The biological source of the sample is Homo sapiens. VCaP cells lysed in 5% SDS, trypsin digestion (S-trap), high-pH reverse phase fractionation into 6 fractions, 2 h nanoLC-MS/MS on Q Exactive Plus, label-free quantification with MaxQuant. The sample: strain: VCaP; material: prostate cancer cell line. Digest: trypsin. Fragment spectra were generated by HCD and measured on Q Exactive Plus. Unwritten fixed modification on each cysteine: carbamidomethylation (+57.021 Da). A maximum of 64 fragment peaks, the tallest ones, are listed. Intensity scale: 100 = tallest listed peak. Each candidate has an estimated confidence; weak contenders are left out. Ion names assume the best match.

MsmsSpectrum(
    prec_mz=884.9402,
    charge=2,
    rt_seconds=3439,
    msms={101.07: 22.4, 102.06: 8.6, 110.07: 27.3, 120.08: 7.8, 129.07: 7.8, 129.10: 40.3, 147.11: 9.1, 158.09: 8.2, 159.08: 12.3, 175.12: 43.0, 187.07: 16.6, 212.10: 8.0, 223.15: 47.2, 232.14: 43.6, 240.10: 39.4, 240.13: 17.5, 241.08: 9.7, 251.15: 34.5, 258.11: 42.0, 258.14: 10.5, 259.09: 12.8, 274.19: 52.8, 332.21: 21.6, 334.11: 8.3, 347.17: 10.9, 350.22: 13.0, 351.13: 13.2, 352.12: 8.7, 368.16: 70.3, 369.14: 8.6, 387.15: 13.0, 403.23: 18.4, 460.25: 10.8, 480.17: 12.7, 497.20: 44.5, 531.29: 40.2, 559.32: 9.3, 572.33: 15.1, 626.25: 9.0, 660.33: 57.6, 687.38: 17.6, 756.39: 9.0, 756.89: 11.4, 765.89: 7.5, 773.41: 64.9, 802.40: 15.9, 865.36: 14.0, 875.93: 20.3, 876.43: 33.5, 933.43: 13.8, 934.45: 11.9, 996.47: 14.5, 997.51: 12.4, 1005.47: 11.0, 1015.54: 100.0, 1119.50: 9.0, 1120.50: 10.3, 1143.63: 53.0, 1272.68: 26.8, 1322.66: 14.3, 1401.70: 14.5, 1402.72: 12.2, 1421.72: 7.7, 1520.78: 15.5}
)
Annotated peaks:
175.12: y1 +R
274.19: y2 +V
403.23: y3 +E
531.29: y4 +Q
660.33: y5 +E
773.41: y6 +L
1015.54: y8 +EL
1143.63: y9 +K
572.33: y9 2+
1272.68: y10 +E
240.10: b2 +(-17.03)-QQ
368.16: b3 +Q
497.20: b4 +E
626.25: b5 +E
158.09: y1-NH3
756.39: y6-NH3
351.13: b3-NH3
865.36: b7-H2O
212.10: a2
875.93: p-H2O 2+
876.43: p-NH3 2+
240.13: internal EK-H2O
241.08: internal EE-H2O
258.11: internal QE
258.14: internal EK
259.09: internal EE
369.14: internal QEE-H2O
387.15: internal QEE
101.07: imm Q
102.06: imm E
Proposed peptide: (-17.03)-QQQEEKELLEQEVR
Confidence: confident, 99%
PTMs: cyclisation to pyroglutamate on the N-terminus | Monoisotopic mass: 1767.8639 Da | Matched intensity: 62% | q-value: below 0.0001
Looks chimeric with: DAEDAM(+15.99)DAMDGAVLDGR, 2+, precursor 884.36. Ions: b2 187.07, y2 232.14, y3 347.17, y4 460.25, y5 559.32, y7 687.38, y8 802.40, y11 1119.50